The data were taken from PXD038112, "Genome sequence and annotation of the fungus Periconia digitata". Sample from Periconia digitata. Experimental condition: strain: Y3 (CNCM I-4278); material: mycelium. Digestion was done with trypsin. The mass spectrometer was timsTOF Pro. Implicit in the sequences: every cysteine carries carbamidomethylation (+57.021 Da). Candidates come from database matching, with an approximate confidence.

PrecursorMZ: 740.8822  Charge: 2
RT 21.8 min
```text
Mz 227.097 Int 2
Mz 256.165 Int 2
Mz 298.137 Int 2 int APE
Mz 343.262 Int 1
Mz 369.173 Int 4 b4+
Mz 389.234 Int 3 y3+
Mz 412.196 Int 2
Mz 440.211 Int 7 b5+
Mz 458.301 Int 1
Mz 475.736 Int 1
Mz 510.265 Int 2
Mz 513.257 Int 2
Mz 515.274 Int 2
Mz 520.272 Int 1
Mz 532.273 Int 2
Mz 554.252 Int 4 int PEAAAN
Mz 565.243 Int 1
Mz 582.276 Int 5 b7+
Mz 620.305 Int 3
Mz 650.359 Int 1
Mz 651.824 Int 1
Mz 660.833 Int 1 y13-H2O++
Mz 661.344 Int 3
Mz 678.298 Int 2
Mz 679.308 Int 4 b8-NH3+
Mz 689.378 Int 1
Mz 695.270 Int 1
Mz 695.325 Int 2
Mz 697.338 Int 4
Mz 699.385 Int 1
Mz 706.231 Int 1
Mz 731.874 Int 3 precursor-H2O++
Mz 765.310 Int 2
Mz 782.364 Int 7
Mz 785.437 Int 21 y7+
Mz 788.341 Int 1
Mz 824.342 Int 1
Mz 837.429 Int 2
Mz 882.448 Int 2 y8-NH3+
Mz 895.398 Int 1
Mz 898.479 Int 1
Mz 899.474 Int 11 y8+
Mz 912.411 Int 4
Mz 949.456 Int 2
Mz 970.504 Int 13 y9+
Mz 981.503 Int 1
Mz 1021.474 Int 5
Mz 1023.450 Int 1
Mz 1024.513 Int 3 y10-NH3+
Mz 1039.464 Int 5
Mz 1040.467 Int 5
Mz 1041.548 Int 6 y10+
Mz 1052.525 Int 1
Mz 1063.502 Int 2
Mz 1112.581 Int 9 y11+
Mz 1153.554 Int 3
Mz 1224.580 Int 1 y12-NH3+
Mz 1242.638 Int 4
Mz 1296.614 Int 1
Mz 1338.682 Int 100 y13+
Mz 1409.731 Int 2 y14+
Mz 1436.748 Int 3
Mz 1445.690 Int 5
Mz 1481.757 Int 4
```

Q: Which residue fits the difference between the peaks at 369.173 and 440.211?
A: A difference of 71.038 is observed; it matches alanine (A), residue mass 71.037.

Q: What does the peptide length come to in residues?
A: Length: 15 residues.

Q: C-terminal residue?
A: K, that is, lysine.

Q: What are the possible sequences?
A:
1) AAPEAAANPEAVIEK, probability 0.99

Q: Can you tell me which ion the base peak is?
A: The ion observed at m/z 1338.682 is y13+. It represents the last 13 residues (PEAAANPEAVIEK), charge 1+.

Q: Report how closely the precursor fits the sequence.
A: From the calculated m/z, 740.8857, an error of -4.8 ppm follows.

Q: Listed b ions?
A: b4, b5 and b7.

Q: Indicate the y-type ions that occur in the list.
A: y3, y7, y8, y9, y10, y11, y13 and y14.